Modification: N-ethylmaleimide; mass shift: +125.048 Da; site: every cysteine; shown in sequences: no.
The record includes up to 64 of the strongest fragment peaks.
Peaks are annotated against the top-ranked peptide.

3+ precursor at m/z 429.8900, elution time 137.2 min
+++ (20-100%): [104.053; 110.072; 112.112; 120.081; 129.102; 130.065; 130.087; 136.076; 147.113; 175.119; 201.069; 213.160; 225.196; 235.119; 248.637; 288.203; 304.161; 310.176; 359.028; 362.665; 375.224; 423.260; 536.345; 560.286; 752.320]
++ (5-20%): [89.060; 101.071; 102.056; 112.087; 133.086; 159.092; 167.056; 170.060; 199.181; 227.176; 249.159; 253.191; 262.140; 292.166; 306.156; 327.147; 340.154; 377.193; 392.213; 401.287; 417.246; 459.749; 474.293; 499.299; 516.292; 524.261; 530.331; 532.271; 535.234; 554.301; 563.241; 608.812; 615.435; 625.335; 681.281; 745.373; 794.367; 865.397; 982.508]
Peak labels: 147.113: y1, 310.176: y2, 423.260: y3, 536.345: y4, 982.508: y7, 560.286: y8 2+, 608.812: y9 2+, 306.156: b3, 377.193: b4, 524.261: b5, 752.320: b6, 865.397: b7, 129.102: y1-H2O, 130.087: y1-NH3, 292.166: y2-H2O, 681.281: PHAFC internal, 794.367: PHAFCL internal, 110.072: H immonium, 120.081: F immonium, 136.076: Y immonium
Rank 1: APHAFCLIYK
Confidence: 0.99
Modified residues: only the fixed ones; Molecular formula: C62H90N14O14S; Matched intensity: 42%; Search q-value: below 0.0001; Source protein: DENN domain-containing protein Crag (Crag, Q9W3D3); Residues: 167-176

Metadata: The sample is from Drosophila melanogaster. The sample: strain: S2R+; material: cells; genotype: control knockdown (lacZ dsRNA). enzyme=trypsin. For these measurements the instrument was Q Exactive Plus and fragmentation was done by HCD.